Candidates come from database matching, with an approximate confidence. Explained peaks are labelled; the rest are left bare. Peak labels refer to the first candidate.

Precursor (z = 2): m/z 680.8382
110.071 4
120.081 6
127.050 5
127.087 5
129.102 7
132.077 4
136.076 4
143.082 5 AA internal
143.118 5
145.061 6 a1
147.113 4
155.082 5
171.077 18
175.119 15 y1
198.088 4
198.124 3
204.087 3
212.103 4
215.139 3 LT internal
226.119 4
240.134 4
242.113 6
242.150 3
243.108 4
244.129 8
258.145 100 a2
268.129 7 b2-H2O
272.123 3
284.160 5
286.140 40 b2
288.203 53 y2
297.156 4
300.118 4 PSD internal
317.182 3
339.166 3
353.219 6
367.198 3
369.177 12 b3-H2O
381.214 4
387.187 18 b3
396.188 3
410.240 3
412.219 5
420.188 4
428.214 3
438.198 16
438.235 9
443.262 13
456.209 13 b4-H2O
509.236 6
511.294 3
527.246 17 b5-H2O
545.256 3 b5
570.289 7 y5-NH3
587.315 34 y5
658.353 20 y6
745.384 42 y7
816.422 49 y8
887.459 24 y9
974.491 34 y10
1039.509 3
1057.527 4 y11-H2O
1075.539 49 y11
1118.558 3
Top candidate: [Carbamidomethyl]-DLTSAASAPSDLR
Match confidence: 50%
Runners-up: D[Carbamidomethyl]LTSAASAPSDLR (confidence 10%)

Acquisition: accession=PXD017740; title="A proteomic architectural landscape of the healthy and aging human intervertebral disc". The sample originates from Homo sapiens. Sample details: material: intervertebral disc; extract: 4M guanidine hydrochloride extract, tryptic peptides; fraction: high pH reversed-phase fraction 2. Digest: trypsin. Instrument = Orbitrap Fusion Lumos; fragmentation = HCD.